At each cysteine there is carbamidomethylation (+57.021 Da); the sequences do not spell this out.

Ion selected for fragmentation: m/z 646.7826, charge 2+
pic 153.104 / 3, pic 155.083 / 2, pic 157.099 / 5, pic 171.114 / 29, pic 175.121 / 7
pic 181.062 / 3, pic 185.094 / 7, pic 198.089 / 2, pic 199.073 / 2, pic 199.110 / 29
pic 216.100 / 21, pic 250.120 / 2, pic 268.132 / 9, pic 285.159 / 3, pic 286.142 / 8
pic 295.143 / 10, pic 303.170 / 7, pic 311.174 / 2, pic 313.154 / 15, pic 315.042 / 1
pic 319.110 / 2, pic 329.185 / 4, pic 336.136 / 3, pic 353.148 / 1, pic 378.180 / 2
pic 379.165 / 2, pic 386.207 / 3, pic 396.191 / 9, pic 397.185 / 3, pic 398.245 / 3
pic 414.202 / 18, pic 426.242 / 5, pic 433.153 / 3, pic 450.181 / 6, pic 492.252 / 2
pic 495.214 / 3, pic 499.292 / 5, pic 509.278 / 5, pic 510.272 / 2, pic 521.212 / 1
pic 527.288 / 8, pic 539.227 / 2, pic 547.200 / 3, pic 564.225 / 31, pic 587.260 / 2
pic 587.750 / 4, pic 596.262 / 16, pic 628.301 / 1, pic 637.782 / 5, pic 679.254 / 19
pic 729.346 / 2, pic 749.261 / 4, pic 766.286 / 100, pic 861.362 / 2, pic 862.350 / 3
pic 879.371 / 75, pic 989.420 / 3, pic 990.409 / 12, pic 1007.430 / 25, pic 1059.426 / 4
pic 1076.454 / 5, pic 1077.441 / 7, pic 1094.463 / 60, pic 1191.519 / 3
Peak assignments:
ion	m/z
y1 +R	175.12
y3 +N[+0.9840]C	450.18
y4 +N	564.23
y5 +D	679.25
y6 +S	766.29
y7 +L	879.37
y8 +Q	1007.43
y9 +S	1094.46
y10 +P	1191.52
y10++	596.26
b2 +TP	199.11
b3 +S	286.14
b4 +Q	414.20
b5 +L	527.29
b7 +SD	729.35
y3-NH3	433.15
y4-NH3	547.20
y6-NH3	749.26
y7-H2O	861.36
y7-NH3	862.35
y8-H2O	989.42
y8-NH3	990.41
y8-H2O++	495.21
y9-H2O	1076.45
y9-NH3	1077.44
y9-NH3++	539.23
y10-H2O++	587.26
y10-NH3++	587.75
b3-H2O	268.13
b4-H2O	396.19
b5-H2O	509.28
a2	171.11
a4	386.21
a5	499.29
parent-H2O++	637.78
int PS-CO	157.10
int PS	185.09
int SQ-H2O	198.09
int SQ	216.10
int PSQ-H2O	295.14
int SQL-H2O	311.17
int PSQ	313.15
int SQL	329.19
int PSQL	426.24
int PSQLSD	628.30
Sequence: TPSQLSDNN[+0.9840]CR - 0.95
Modifications: deamidation on N9; Formula: C49H81N17O22S; Calculated mass: 1291.5463 Da; Mass error: +3.4 ppm; Bonds covered: 9 of 10; Protein's organism: Homo sapiens; Neutral mass: 1291.551 Da; Order not shown by the fragments: N9-C10

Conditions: organism=Homo sapiens. Proteolysis: trypsin. Fragment ions were generated by HCD.